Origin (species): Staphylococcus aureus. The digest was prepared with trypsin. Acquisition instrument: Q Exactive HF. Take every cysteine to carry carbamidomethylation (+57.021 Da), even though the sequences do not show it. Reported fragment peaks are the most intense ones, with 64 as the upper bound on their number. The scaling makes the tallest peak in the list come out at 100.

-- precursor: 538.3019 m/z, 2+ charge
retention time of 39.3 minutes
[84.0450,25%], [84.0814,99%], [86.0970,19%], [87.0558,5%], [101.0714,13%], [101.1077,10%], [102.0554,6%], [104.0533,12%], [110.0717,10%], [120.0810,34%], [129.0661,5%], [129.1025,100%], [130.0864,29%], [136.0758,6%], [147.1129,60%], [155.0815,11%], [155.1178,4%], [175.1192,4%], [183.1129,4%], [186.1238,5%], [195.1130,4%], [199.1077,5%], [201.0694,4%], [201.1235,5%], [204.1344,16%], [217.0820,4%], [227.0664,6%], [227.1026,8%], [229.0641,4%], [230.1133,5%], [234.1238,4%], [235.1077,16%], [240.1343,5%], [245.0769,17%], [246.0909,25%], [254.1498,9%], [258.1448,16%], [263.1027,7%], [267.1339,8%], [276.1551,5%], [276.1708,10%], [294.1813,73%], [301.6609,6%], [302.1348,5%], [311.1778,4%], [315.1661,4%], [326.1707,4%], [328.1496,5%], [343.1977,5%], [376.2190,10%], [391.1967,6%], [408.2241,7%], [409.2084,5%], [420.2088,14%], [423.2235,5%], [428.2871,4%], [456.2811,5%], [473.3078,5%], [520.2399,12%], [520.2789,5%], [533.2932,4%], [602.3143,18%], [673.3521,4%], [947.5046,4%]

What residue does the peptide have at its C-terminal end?
K, lysine.

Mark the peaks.
129.1025 -> y1-H2O, 84.0814 -> immonium K-NH3, 147.1129 -> y1, 130.0864 -> y1-NH3, 84.0450 -> immonium E-H2O, 86.0970 -> immonium L/I, 204.1344 -> y2, 258.1448 -> y5-H2O++, 420.2088 -> y4, 101.1077 -> a1, 102.0554 -> immonium E, 186.1238 -> y2-H2O, 302.1348 -> int. AET, 533.2932 -> y5, 315.1661 -> y3-H2O, 183.1129 -> b2-NH3, 947.5046 -> y9

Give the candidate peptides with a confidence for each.
KAETLISEGK
Match probability: 98%
Further peaks fit a co-eluting peptide: KVDLQQNDAPETQK, charge 3, m/z 538.61; its peaks: 343.1977 -> b3, 376.2190 -> y3, 456.2811 -> b4, 602.3143 -> y5, 673.3521 -> y6